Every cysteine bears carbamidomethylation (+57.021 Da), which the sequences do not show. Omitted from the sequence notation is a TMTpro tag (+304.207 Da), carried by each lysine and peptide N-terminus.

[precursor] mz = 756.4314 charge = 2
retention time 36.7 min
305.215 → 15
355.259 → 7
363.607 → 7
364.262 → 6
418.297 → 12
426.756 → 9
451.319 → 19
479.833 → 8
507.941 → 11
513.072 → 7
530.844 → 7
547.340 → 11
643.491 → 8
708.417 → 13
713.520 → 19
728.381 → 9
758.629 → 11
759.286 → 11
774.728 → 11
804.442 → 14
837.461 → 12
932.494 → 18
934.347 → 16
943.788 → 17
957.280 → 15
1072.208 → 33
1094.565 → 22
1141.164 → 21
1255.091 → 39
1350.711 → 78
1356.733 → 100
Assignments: {"y1+ +K": 451.319, "y3+ +QE": 708.417, "y4+ +E": 837.461, "y6+ +EQ": 1094.565, "b1+ +L": 418.297, "b2+ +E": 547.340, "b4+ +QE": 804.442, "b5+ +Q": 932.494, "intact tag": 305.215}
Shortlist: {"LEQEQEK": "99%"}
PTMs: only the fixed ones | Molecular formula: C53[13C]14H112N12[15N]4O22 | Theoretical neutral mass: 1510.8488 Da | Organism: Homo sapiens | Order not fixed by the main ion series: none

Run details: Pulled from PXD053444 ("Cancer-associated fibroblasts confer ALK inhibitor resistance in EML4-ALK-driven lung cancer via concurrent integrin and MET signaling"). The origin of the sample is Homo sapiens. Recorded for this sample: run type: fraction series; extract: whole proteome (no phospho-enrichment); tmt channels: vehicle (DMSO) or ALK inhibitor (AL1), monoculture or coculture with fibroblasts, 4 replicates each; fraction: 08. Digestion was done with trypsin. The instrument was Q Exactive.